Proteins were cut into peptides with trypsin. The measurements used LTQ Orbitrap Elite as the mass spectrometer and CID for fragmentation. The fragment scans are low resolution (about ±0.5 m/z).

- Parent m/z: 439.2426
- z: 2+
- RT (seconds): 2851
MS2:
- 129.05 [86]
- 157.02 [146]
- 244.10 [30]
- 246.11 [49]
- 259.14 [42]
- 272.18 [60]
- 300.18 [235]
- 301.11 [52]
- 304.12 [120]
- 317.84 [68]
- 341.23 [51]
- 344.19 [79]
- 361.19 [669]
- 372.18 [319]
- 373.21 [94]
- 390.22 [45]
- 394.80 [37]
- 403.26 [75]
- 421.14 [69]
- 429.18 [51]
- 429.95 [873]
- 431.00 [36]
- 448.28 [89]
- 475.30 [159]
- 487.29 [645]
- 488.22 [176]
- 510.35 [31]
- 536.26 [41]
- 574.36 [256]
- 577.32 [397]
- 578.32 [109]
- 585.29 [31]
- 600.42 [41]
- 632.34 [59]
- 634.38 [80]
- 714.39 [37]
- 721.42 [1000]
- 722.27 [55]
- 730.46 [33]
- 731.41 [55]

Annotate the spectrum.
721.42 y6, 429.95 p-H2O^2+, 361.19 y3, 574.36 y5, 475.30 y4, 157.02 b2, 304.12 b3, 129.05 a2 or y1-H2O, 344.19 y3-NH3, 403.26 b4, 632.34 b6, 722.27 y6 isotope, 731.41 b7, 246.11 y2, 714.39 b7-NH3

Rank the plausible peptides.
* GVFVNDVK | 99%

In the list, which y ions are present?
y2, y3, y4, y5 and y6.

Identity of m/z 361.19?
It is y3 at m/z 361.19: the last 3 residues (DVK), charge 1+.

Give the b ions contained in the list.
b2, b3, b4, b6 and b7.